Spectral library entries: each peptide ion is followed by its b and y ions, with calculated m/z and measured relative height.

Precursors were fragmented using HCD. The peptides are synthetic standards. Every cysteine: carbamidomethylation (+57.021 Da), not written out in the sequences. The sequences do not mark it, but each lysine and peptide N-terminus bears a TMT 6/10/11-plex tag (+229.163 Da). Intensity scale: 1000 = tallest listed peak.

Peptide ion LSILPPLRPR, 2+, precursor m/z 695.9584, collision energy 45
[1119.745,30] [b8]
[1048.663,70] [y9]
[963.644,20] [b7]
[961.631,20] [y8]
[848.547,50] [y7]
[753.507,20] [b5]
[735.462,220] [y6]
[656.454,570] [b4]
[638.410,50] [y5]
[608.903,10] [b9(2+)]
[560.376,60] [b8(2+)]
[543.370,660] [b3]
[481.319,10] [y8(2+)]
[430.286,1000] [b2]
[428.273,20] [y3]
[368.235,80] [y6(2+)]
[343.254,540] [b1]
[319.708,10] [y5(2+)]
[272.172,350] [y2]
[175.119,250] [y1]

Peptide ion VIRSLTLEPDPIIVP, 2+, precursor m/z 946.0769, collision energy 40
[1563.931,10] [b12]
[1353.794,280] [b10]
[1141.714,180] [b8]
[1012.672,30] [b7]
[899.588,20] [b6]
[782.469,110] [b12(2+)]
[725.927,320] [b11(2+)]
[677.401,1000] [b10(2+)]
[619.887,70] [b9(2+)]
[598.424,20] [b3]
[571.361,330] [b8(2+)]
[506.839,50] [b7(2+)]
[442.323,20] [b2]
[329.239,30] [b1]
[215.139,50] [y2]
[116.071,130] [y1]

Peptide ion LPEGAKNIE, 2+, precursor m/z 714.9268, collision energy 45
[1086.599,230] [y8]
[989.547,50] [y7]
[860.504,170] [y6]
[803.482,70] [y5]
[732.445,130] [y4]
[697.408,70] [b5]
[626.371,70] [b4]
[584.858,60] [b7(2+)]
[569.350,110] [b3]
[527.837,40] [b6(2+)]
[440.307,50] [b2]
[343.254,1000] [b1]
[148.060,20] [y1]

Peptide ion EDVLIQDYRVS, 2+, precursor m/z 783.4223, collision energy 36
[1092.605,150] [y9]
[1042.562,410] [b7]
[993.536,50] [y8]
[927.535,80] [b6]
[880.452,40] [y7]
[799.476,170] [b5]
[767.368,40] [y6]
[730.901,70] [b10(2+)]
[686.392,400] [b4]
[681.367,270] [b9(2+)]
[573.308,260] [b3]
[524.283,1000] [y4]
[474.240,400] [b2]
[361.219,50] [y3]
[359.213,90] [b1]

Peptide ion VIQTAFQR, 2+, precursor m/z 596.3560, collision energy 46
[889.534,30] [b6]
[863.473,230] [y7]
[750.389,120] [y6]
[742.466,230] [b5]
[671.429,540] [b4]
[622.331,110] [y5]
[570.381,740] [b3]
[521.283,140] [y4]
[450.246,100] [y3]
[442.323,720] [b2]
[329.239,1000] [b1]
[303.178,120] [y2]
[175.119,960] [y1]

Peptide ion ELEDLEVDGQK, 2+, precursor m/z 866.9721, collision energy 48
[958.493,50] [b6]
[829.450,60] [b5]
[775.451,20] [y5]
[716.366,620] [b4]
[676.383,40] [y4]
[601.339,160] [b3]
[561.356,170] [y3]
[504.334,30] [y2]
[472.297,220] [b2]
[376.276,230] [y1]
[359.213,1000] [b1]

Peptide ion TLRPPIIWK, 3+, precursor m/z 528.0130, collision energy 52
[982.629,18] [y6]
[907.593,36] [b6]
[885.576,73] [y5]
[788.523,36] [y4]
[675.439,200] [y3]
[600.403,91] [b3]
[562.355,673] [y2]
[510.842,18] [b7(2+)]
[454.300,55] [b6(2+)]
[444.302,545] [b2]
[397.758,73] [b5(2+)]
[376.276,782] [y1]
[349.232,73] [b4(2+)]
[331.218,1000] [b1]
[300.705,91] [b3(2+)]